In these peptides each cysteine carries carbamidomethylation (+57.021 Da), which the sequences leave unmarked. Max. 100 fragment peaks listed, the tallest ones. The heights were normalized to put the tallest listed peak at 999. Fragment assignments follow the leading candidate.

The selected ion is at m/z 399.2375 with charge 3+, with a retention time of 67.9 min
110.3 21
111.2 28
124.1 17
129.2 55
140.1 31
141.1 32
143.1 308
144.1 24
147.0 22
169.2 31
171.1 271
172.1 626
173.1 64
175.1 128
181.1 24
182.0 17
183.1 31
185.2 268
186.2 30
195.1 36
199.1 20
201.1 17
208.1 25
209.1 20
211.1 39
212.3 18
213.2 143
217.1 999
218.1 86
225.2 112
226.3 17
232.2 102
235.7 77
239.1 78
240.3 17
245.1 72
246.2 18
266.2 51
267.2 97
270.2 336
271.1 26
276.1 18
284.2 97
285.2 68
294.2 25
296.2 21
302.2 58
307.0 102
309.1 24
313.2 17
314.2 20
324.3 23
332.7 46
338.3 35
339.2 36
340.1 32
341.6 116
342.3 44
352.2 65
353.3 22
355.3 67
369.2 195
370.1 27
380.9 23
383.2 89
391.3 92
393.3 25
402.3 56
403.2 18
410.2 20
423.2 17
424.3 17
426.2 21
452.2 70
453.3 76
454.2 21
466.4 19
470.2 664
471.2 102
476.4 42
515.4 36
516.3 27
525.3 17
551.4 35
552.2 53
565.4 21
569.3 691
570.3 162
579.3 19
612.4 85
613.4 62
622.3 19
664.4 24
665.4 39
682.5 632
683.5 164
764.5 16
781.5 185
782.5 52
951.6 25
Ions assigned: {"y1+": 175.1, "y2+": 232.2, "y3+": 369.2, "y3++": 185.2, "y4+": 470.2, "y5+": 569.3, "y6+": 682.5, "y6++": 341.6, "y7+": 781.5, "y7++": 391.3, "y9+": 951.6, "y9++": 476.4, "b2+": 245.1, "b3+": 302.2, "b6++": 314.2, "y3-NH3+": 352.2, "y4-H2O+": 452.2, "y4-NH3+": 453.3, "b3-H2O+": 284.2, "a2+": 217.1, "y3-NH3+ iso1": 353.3, "y3+ iso1": 370.1, "y4-NH3+ iso1": 454.2, "y4+ iso1": 471.2, "y5+ iso1": 570.3, "y6+ iso1": 683.5, "y7+ iso1": 782.5}
Sequence: MIGLVLVTHGR (99%)
Calculated mass: 1194.6907 Da; Matched intensity: 55%; Bond coverage: 9 of 10; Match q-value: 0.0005; Observed mass: 1194.691 Da; Residues the ladder does not order: M1-I2

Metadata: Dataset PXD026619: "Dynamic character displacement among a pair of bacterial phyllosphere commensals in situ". The study's record names Rhizobium sp. Leaf68 and Sphingomonas sp. Leaf257. The digest was prepared with trypsin. Spectra were acquired by HCD fragmentation; the instrument was Orbitrap Fusion. Fragment tolerance: 0.5 m/z.